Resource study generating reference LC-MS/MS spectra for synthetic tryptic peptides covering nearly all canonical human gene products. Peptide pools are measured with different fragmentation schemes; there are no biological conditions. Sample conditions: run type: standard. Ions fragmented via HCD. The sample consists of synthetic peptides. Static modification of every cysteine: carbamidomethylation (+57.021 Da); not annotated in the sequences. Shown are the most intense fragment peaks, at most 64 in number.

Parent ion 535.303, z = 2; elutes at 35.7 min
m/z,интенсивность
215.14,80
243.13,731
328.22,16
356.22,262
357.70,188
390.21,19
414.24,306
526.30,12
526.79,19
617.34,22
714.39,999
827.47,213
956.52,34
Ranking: {"IEIPNINTR": "99%"}
Formula: C46H80N14O15
Monoisotopic mass: 1068.5928 Da
Share of listed intensity explained: 100%
Measured neutral mass: 1068.591 Da
Fragment annotation: 215.14 -> a2; 243.13 -> b2; 328.22 -> a3; 356.22 -> b3; 357.70 -> y6 2+; 390.21 -> y3; 414.24 -> y7 2+; 526.30 -> p-H2O 2+; 526.79 -> p-NH3 2+; 617.34 -> y5; 714.39 -> y6; 827.47 -> y7; 956.52 -> y8